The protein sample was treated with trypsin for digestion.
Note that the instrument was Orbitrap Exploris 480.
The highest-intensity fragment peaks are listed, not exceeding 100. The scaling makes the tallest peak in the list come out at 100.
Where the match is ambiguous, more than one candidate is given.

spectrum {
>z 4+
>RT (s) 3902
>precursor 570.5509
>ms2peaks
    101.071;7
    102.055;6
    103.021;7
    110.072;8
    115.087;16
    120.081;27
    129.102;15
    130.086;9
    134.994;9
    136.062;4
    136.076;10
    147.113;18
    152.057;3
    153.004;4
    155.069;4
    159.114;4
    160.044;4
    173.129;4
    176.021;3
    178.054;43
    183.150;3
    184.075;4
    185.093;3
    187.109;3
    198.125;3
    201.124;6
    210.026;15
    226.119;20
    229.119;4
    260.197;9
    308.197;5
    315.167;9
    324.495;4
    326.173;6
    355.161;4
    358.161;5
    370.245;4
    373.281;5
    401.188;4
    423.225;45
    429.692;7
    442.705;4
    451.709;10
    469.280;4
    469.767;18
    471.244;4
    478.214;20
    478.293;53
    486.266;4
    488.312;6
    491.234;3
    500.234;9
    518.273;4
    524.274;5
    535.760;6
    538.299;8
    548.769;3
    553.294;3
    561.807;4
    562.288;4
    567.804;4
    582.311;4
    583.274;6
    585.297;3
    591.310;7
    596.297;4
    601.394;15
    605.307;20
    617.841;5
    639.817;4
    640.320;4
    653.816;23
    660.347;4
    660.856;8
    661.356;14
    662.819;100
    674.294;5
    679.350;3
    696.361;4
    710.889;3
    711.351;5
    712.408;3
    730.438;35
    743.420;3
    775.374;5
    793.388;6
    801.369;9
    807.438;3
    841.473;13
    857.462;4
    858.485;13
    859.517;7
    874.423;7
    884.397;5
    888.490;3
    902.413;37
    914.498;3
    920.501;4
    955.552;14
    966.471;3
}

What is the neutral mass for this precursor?
M = (m/z − 1.00728) × 4 = 2278.174 Da.

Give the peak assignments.
  147.113 y_1
  260.197 y_2
  373.281 y_3
  488.312 y_4
  601.394 y_5
  730.438 y_6
  858.485 y_7
  955.552 y_8
  801.369 b_7
  401.188 b_7(2+)
  902.413 b_8
  451.709 b_8(2+)
  500.234 b_9(2+)
  548.769 b_10(2+)
  605.307 b_11(2+)
  662.819 b_12(2+)
  711.351 b_13(2+)
  775.374 b_14(2+)
  129.102 y_1-H2O
  130.086 y_1-NH3
  841.473 y_7-NH3
  469.280 y_8-H2O(2+)
  469.767 y_8-NH3(2+)
  884.397 b_8-H2O
  442.705 b_8-H2O(2+)
  491.234 b_9-H2O(2+)
  596.297 b_11-H2O(2+)
  653.816 b_12-H2O(2+)
  874.423 a_8
  198.125 internal PQ-CO
  201.124 internal LD-CO
  226.119 internal PQ
  229.119 internal LD
  308.197 internal PPL
  326.173 internal PLD
  355.161 internal PQE
  358.161 internal ELD
  423.225 internal PPLD
  471.244 internal ELDI
  583.274 internal PQELD
  696.361 internal PQELDI
  101.071 immonium Q
  102.055 immonium E
  110.072 immonium H
  120.081 immonium F

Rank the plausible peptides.
RGDSFTHTPPLDPQELDILK (confident, 99%)